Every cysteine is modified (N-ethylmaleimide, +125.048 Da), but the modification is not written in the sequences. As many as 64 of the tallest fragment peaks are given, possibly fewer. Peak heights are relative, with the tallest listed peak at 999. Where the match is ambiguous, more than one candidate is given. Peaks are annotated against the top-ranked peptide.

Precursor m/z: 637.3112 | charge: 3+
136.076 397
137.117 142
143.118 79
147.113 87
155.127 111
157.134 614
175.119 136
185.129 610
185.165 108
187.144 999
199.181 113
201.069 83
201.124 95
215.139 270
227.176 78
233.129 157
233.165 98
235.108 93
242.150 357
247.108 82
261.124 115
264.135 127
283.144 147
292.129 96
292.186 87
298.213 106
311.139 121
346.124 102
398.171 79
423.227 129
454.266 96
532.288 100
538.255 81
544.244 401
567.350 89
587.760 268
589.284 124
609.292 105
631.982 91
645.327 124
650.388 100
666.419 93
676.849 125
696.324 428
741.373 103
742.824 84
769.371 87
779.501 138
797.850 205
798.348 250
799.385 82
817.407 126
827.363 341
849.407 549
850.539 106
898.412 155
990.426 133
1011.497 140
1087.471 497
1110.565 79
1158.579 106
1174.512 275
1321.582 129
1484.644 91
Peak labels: y1 (155.127) | y2 (292.186) | y3 (423.227) | y4 (538.255) | y5 (609.292) | y6 (696.324) | y7 (827.363) | y8 (990.426) | y9 (1087.471) | y9++ (544.244) | y10 (1174.512) | y10++ (587.760) | y11 (1321.582) | y12 (1484.644) | y12++ (742.824) | b2 (185.129) | b3 (298.213) | y1-H2O (137.117) | y13-H2O++ (797.850) | y13-NH3++ (798.348) | a2 (157.134) | int LI-CO (199.181) | int LI (227.176) | int PY-CO (233.129) | int FS (235.108) | int IQ (242.150) | int PY (261.124) | int QY-CO (264.135) | int YF-CO (283.144) | int QY (292.129) | int YF (311.139) | int YFS (398.171) | immonium Y (136.076)
Candidate sequences: {"ALIQYFSPYMSADMHK[+8.0142]": "almost certain, 99%"}
Mods: a heavy SILAC label on K16
Elemental formula: C81[13C]6H128N18[15N]2O24S2
Calculated monoisotopic mass: 1908.8994 Da
Precursor mass error: +6.5 ppm
Bond coverage: 14 of 15
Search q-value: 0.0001
From protein: COP9 signalosome complex subunit 1b (CSN1b, Q9VVU5)
Protein positions: 402-417
Taxon: Drosophila melanogaster
Stretches of unproven order: A1-L2

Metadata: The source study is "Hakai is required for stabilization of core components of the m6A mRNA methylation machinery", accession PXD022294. Organism of origin: Drosophila melanogaster. The sample: strain: S2R+; material: cells; silac mix: Hakai knockdown (heavy) vs lacZ control knockdown (light), forward. Proteolysis: trypsin. Instrument: Q Exactive Plus (fragmentation by HCD).